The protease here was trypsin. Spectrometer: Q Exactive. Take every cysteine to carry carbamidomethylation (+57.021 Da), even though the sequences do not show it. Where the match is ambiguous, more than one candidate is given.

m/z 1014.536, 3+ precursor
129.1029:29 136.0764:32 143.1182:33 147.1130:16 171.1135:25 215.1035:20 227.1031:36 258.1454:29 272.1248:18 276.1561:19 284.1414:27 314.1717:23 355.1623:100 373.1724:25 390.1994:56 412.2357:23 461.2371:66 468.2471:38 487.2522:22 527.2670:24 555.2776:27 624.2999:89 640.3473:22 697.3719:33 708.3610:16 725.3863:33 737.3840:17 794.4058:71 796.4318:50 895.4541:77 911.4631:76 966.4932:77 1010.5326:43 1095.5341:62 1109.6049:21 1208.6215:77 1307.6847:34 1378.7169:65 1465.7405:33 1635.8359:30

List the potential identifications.
* GLSPEQLPWKDLGVDVVIEATGIYANEK: very high, 99%

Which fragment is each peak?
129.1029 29 y1-H2O+
136.0764 32 immonium Y
143.1182 33 a2+
147.1130 16 y1+
171.1135 25 b2+
215.1035 20 int VD
227.1031 36 int PE
258.1454 29 b3+
272.1248 18 int GVD
276.1561 19 y2+
284.1414 27 int PW
314.1717 23 int VDV
355.1623 100 int PEQ
373.1724 25 y3-NH3+
390.1994 56 y3+
412.2357 23 int PWK
461.2371 66 y4+
468.2471 38 int PEQL
487.2522 22 unknown
527.2670 24 unknown
555.2776 27 unknown
624.2999 89 y5+
640.3473 22 int PWKDL
697.3719 33 int PWKDLG
708.3610 16 b7-NH3+
725.3863 33 b7+
737.3840 17 y6+
794.4058 71 y7+
796.4318 50 unknown
895.4541 77 y8+
911.4631 76 unknown
966.4932 77 y9+
1010.5326 43 unknown
1095.5341 62 y10+
1109.6049 21 unknown
1208.6215 77 y11+
1307.6847 34 y12+
1378.7169 65 unknown
1465.7405 33 unknown
1635.8359 30 b15+